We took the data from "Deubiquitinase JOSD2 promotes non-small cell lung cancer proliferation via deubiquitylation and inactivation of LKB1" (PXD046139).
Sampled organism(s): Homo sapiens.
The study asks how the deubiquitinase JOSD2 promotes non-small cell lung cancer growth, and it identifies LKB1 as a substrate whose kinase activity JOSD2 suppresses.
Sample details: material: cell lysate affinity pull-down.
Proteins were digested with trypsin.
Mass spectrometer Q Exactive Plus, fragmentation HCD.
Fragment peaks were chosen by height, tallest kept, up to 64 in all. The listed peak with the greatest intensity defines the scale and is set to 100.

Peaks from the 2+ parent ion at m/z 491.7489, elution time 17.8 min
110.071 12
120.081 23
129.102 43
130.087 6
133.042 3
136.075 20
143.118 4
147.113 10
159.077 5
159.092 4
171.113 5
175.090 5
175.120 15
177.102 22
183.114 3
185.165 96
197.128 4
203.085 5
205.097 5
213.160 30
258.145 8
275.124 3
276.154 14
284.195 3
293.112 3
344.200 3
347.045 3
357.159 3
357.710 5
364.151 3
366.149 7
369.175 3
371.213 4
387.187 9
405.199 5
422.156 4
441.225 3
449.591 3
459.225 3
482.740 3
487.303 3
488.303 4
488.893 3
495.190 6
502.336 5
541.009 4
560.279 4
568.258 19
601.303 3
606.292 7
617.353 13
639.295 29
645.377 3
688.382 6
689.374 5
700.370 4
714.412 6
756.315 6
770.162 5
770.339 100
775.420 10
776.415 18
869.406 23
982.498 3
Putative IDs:
1) LVMAYEEK	0.99
Elemental formula: C44H71N9O14S | Protein: Chromobox protein homolog 7 (CBX7, O95931) | Species: Homo sapiens
Marked peaks: y1-H2O (129.102) | y1-NH3 (130.087) | Imm-Y (136.075) | y1 (147.113) | MA-CO internal (175.090) | a2 (185.165) | MA internal (203.085) | b2 (213.160) | y2-H2O (258.145) | y2 (276.154) | YE internal (293.112) | b3 (344.200) | AYE internal (364.151) | MAY internal (366.149) | y3-H2O (387.187) | y3 (405.199) | YEE internal (422.156) | precursor-H2O++ (482.740) | MAYE internal (495.190) | y4 (568.258) | y5 (639.295) | y6 (770.339) | y7 (869.406)